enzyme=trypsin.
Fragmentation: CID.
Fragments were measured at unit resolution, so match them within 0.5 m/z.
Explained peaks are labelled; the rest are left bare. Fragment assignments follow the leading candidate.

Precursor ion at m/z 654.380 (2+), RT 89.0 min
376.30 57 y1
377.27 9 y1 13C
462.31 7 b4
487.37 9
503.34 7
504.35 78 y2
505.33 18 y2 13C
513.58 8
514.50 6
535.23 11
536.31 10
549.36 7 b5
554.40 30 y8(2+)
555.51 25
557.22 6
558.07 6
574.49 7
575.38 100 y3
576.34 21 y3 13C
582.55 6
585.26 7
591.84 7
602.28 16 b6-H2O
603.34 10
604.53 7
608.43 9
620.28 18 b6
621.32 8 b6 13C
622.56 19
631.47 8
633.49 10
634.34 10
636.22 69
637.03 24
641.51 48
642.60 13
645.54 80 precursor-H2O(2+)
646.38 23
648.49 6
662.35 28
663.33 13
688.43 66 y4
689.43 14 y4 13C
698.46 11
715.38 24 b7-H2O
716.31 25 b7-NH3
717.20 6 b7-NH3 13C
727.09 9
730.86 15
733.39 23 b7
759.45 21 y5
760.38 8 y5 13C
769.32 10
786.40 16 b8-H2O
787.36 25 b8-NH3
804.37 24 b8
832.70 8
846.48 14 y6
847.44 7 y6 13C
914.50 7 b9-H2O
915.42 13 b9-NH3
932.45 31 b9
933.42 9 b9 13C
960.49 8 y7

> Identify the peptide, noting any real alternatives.
VTFNSALAQK(tmt) (0.99)

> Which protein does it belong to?
Integral membrane protein 2B (ITM2B, Q9Y287), residues 4 to 13.

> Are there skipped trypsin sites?
Missed sites: 0.